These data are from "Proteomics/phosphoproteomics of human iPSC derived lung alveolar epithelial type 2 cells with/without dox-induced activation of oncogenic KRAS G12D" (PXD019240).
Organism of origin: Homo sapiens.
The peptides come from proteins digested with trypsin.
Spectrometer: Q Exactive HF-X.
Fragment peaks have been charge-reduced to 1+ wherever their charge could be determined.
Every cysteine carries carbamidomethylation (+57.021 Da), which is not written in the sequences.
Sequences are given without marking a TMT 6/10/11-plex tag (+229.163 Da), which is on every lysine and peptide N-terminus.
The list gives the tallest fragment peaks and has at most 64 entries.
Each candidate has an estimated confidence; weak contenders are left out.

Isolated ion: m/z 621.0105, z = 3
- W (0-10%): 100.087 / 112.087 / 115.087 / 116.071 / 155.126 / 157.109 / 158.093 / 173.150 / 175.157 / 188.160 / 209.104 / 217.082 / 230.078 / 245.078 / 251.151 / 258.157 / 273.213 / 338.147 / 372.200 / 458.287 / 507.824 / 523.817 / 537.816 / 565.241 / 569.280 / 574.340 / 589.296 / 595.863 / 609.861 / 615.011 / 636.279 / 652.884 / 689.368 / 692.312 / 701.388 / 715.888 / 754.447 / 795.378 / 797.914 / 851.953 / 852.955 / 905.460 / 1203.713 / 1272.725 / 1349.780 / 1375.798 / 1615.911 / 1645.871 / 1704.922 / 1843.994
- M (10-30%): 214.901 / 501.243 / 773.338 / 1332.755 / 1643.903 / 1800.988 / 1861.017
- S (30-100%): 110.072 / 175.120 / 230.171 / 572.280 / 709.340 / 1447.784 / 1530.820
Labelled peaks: {"175.120": "y1", "458.287": "b4++", "507.824": "b5++", "1272.725": "b7", "701.388": "b8++", "1530.820": "b9", "157.109": "y1-H2O", "158.093": "y1-NH3", "572.280": "y4-NH3", "273.213": "a1", "615.011": "parent-H2O+++", "1861.017": "parent", "112.087": "imm. R-NH3", "230.171": "whole tag"}
Best hit: AQKEVEEEERR
Confidence: almost certain, 99%
Next best: none
Modified residues: only the fixed ones
Molecular formula: C72[13C]8H135N21[15N]2O27
Error: -0.5 ppm
Explained intensity: 31%
Protein's organism: Homo sapiens
Neutral mass: 1860.010 Da